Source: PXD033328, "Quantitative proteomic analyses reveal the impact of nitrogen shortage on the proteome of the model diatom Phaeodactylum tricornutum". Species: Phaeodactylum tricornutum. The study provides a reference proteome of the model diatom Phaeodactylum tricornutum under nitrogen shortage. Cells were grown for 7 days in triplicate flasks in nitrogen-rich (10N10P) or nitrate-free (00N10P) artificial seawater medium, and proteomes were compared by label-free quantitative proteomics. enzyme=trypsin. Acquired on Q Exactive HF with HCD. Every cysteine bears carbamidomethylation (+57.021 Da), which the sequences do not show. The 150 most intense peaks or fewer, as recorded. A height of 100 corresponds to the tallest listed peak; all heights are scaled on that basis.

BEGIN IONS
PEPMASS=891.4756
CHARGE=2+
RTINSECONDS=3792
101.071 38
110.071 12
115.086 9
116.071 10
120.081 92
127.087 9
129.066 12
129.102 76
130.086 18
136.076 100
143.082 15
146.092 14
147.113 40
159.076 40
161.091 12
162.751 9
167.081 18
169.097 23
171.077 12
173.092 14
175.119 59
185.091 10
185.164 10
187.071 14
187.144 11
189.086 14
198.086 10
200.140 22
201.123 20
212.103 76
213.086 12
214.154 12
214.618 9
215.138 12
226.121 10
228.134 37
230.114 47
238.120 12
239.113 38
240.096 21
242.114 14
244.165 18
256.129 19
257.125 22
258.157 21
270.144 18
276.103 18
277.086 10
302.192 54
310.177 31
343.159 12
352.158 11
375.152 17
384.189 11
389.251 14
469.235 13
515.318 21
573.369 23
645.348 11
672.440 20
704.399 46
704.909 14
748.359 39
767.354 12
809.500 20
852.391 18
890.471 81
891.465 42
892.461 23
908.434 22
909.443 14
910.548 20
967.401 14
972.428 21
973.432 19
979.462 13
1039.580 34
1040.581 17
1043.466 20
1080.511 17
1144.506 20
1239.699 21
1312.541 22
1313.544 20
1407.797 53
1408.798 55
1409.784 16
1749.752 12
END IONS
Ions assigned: 175.119 y1 +R, 389.251 y3 +LT, 573.369 y5 +AL, 672.440 y6 +V, 809.500 y7 +H, 910.548 y8 +T, 1039.580 y9 +E, 1239.699 y11 +SL, 1407.797 y13 +PA, 704.399 y13(2+), 189.086 b2 +TS, 375.152 b4 +AD, 258.157 y2-H2O, 171.077 b2-H2O, 242.114 b3-H2O, 161.091 a2, 238.120 PAS-H2O internal, 256.129 PAS internal, 110.071 H immonium, 1040.581 y9 iso1, 1408.798 y13 iso1
First choice: TSADPASLETHVALLTR
Posterior probability: 0.99
PTMs: none
Chemical formula: C76H128N22O27
Calculated monoisotopic mass: 1780.9319 Da
Explained intensity: 24%
Bonds covered: 10 of 16
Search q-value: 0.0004
From protein: Plastid lipid-associated protein/fibrillin conserved domain-containing protein (PTTT1_LOCUS33885, A0A8J9X5W4)
Organism: Phaeodactylum tricornutum
Observed mass: 1780.937 Da
Order not fixed by the main ion series: T1-S2, A3-D4, P5-A6, S7-L8, A13-L14, L15-T16